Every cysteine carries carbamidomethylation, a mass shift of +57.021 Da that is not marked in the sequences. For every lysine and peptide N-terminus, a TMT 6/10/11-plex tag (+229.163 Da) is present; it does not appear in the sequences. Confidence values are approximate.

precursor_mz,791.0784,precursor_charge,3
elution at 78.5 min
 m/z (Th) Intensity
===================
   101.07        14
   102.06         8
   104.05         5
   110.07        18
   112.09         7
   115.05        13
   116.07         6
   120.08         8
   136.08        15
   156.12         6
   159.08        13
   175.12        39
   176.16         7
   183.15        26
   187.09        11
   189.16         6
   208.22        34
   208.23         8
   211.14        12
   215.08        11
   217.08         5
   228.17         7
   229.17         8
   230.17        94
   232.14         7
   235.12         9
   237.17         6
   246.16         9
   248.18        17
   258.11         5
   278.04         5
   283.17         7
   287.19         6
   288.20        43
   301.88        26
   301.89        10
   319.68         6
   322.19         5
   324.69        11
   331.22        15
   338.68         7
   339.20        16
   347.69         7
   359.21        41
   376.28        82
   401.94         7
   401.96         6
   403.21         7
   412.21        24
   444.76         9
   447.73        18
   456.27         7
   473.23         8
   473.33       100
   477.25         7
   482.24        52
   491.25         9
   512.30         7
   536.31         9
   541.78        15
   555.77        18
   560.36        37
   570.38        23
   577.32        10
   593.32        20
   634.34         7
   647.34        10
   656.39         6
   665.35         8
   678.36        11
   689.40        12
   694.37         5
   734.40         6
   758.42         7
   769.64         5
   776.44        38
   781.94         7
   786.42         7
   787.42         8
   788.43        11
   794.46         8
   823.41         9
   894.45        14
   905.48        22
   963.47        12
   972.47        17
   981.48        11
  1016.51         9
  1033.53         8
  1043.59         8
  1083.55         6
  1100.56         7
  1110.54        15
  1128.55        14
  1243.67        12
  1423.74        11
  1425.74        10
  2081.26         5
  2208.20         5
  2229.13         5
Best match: EPHTEASFPLQESESPK - very strong
Elemental formula: C99[13C]8H165N23[15N]2O35; Theoretical neutral mass: 2370.2109 Da; Error: +1.0 ppm; Explained intensity: 59%; Bond coverage: 15 of 16; From protein: Syncoilin (Sync, Q9EPM5); Species: Mus musculus; Measured neutral mass: 2370.213 Da
Assigned peaks:
mz,ion
473.33,y2+
230.17,tag ion
376.28,y1+
482.24,b7-H2O++
359.21,b1+
776.44,y5+
560.36,y3+
183.15,internal-PL-CO
412.21,b5++
905.48,y6+
593.32,b3+
555.77,b8-H2O++
447.73,b6++
110.07,Imm-H
339.20,internal-PLQ
331.22,a1+
1110.54,b8-H2O+
101.07,Imm-Q
894.45,b6+
1128.55,b8+
159.08,internal-AS
211.14,internal-PL
689.40,y4+
963.47,b7-H2O+
1243.67,y9+
981.48,b7+
1016.51,y7-NH3+
235.12,internal-PH
823.41,b5+
491.25,b7++
1033.53,y7+
102.06,Imm-E
120.08,Imm-F
1100.56,a8+
456.27,b2+
347.69,b4++
758.42,y5-H2O+
403.21,b5-H2O++
338.68,b4-H2O++
237.17,y2++
694.37,b4+
217.08,internal-ES
258.11,internal-QE

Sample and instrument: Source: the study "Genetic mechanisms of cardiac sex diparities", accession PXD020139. Source species: Mus musculus. Conditions of this sample: material: heart; mixed conditions: sexes and strains or genotypes in one TMT set; fraction: 3. Peptides were generated by digestion with trypsin. Note that the data were acquired on Q Exactive HF with HCD fragmentation.